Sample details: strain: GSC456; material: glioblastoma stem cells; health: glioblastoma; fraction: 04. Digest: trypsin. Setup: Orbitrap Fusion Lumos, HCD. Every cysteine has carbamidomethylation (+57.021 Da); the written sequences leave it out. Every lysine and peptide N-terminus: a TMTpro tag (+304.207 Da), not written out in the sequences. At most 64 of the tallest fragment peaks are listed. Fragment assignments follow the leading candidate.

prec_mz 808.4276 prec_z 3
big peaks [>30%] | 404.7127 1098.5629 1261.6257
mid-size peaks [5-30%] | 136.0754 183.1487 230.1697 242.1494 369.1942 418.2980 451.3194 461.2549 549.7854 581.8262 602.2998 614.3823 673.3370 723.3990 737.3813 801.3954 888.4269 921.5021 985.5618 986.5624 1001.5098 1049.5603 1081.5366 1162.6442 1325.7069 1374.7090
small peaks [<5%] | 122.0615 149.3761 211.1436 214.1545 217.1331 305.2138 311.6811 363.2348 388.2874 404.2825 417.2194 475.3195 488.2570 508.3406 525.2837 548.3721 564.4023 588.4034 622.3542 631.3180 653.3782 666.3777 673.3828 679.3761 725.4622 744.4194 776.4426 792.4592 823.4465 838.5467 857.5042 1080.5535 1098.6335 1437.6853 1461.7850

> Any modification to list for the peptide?
Yes, oxidation on M3.

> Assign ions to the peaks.
immonium Y 136.0754
int(PI-CO) 183.1487
int(PI) 211.1436
int(LQ-CO) 214.1545
int(LQ) 242.1494
intact tag 305.2138
y3 417.2194
b1 418.2980
b2 475.3195
y4 488.2570
y10²⁺ 549.7854
y5 602.2998
b3 622.3542
y11²⁺ 631.3180
y6 673.3370
b4-CH4SO 673.3828
b4 737.3813
b5-CH4SO 744.4194
y7 801.3954
b6-CH4SO 857.5042
y8 888.4269
b6 921.5021
b7-CH4SO 985.5618
b7-CH4SO+i 986.5624
y9 1001.5098
b7 1049.5603
y10-H2O 1080.5535
y10-NH3 1081.5366
y10 1098.5629
b8 1162.6442
y11 1261.6257
b9 1325.7069
y12 1374.7090

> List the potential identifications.
IGM(ox)DALQIYPISQANANQR
Chance of being right: 99%

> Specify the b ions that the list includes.
b1, b2, b3, b4, b6, b7, b8 and b9.